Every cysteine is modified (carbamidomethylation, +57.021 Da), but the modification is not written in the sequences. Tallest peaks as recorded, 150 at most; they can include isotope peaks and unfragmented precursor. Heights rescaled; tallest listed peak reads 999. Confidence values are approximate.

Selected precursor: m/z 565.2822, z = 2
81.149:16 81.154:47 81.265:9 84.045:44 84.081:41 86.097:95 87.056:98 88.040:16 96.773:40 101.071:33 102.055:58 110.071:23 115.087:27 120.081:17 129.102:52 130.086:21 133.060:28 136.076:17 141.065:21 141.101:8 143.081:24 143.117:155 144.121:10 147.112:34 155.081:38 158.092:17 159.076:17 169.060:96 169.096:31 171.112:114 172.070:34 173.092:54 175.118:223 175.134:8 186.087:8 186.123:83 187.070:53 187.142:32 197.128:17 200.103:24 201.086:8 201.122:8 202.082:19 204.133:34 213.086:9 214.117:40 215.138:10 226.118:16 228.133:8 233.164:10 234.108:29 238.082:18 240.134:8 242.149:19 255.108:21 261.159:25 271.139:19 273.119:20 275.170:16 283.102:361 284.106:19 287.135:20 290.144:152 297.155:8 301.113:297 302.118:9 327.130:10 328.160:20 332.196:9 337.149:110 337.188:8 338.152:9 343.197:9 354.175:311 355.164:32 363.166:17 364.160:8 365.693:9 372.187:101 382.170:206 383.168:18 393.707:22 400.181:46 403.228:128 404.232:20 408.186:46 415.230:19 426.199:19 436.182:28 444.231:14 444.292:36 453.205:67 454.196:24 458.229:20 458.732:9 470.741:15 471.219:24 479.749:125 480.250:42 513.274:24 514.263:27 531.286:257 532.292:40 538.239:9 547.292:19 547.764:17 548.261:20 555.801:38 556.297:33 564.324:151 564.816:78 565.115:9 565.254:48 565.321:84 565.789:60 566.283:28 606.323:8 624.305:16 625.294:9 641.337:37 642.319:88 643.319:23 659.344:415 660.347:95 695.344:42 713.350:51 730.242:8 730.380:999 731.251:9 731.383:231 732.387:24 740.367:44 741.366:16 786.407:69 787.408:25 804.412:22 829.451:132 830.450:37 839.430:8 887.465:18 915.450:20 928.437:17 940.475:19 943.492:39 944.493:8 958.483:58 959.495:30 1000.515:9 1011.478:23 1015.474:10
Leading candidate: EGNVAQQIDR (99%)
Modifications: none | Chemical formula: C45H76N16O18 | Share of listed intensity explained: 65% | Backbone bonds with an ion: 9 of 9 | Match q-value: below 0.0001 | Neutral mass: 1128.550 Da
Fragment annotation:
- 84.045: Imm-E-H2O
- 86.097: Imm-L/I
- 87.056: Imm-N
- 88.040: Imm-D
- 101.071: Imm-Q
- 102.055: a1+
- 143.117: int. VA-CO
- 144.121: int. VA-CO isotope
- 158.092: y1-NH3+
- 159.076: a2+
- 169.060: b2-H2O+
- 171.112: int. VA
- 172.070: int. GN
- 175.118: y1+
- 186.123: int. NV-CO
- 187.070: b2+
- 200.103: int. AQ
- 214.117: int. NV
- 242.149: int. QI
- 271.139: int. GNV
- 273.119: a3+
- 283.102: b3-H2O+
- 284.106: b3-H2O+ isotope
- 290.144: y2+
- 301.113: b3+
- 302.118: b3+ isotope
- 328.160: int. AQQ
- 365.693: y6++
- 372.187: a4+
- 382.170: b4-H2O+
- 400.181: b4+
- 403.228: y3+
- 404.232: y3+ isotope
- 415.230: y7++
- 453.205: b5-H2O+
- 471.219: b5+
- 513.274: y4-H2O+
- 514.263: y4-NH3+
- 531.286: y4+
- 532.292: y4+ isotope
- 641.337: y5-H2O+
- 642.319: y5-NH3+
- 643.319: y5-NH3+ isotope
- 659.344: y5+
- 660.347: y5+ isotope
- 713.350: y6-NH3+
- 730.380: y6+
- 731.383: y6+ isotope
- 732.387: y6+ 2nd isotope
- 829.451: y7+
- 830.450: y7+ isotope
- 943.492: y8+
- 944.493: y8+ isotope
- 1000.515: y9+

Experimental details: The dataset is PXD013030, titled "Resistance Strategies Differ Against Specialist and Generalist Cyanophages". Conditions of this sample: organism: Synechococcus; treatment: cyanophage infection. Proteins were digested with trypsin. How were the spectra acquired? On Q Exactive, using HCD.